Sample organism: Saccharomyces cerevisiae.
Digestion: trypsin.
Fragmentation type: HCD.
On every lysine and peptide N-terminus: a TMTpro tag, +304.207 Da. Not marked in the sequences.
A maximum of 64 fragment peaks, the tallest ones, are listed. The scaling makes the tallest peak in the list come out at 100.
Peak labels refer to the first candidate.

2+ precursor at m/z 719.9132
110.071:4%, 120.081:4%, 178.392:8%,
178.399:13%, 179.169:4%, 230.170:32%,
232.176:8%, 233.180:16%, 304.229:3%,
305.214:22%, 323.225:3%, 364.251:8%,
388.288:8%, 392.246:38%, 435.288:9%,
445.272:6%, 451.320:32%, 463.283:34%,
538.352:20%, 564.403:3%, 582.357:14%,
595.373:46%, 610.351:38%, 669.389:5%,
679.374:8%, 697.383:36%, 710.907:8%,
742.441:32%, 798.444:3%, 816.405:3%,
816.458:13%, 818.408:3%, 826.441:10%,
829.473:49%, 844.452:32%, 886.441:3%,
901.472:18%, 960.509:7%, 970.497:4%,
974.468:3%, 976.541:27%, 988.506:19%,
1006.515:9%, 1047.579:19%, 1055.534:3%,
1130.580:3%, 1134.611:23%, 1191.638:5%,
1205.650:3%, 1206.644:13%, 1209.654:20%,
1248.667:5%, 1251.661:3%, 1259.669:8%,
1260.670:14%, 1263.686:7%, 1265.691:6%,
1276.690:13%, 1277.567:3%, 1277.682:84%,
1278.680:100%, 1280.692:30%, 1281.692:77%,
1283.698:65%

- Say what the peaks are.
  120.081 Imm-F, 305.214 tag ion, 364.251 a1, 392.246 b1, 435.288 a2, 445.272 b2-H2O, 451.320 y1, 463.283 b2, 538.352 y2, 582.357 a3, 595.373 y3, 610.351 b3, 669.389 a4, 679.374 b4-H2O, 697.383 b4, 710.907 parent-H2O(2+), 742.441 y4, 816.458 a5, 826.441 b5-H2O, 829.473 y5, 844.452 b5, 901.472 b6, 960.509 a7, 970.497 b7-H2O, 976.541 y6, 988.506 b7, 1047.579 y7

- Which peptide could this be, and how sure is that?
  SAFSFGSK
Probability correct: 99%

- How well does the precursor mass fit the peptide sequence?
  The calculated m/z comes out at 719.9129, for an error of +0.4 ppm.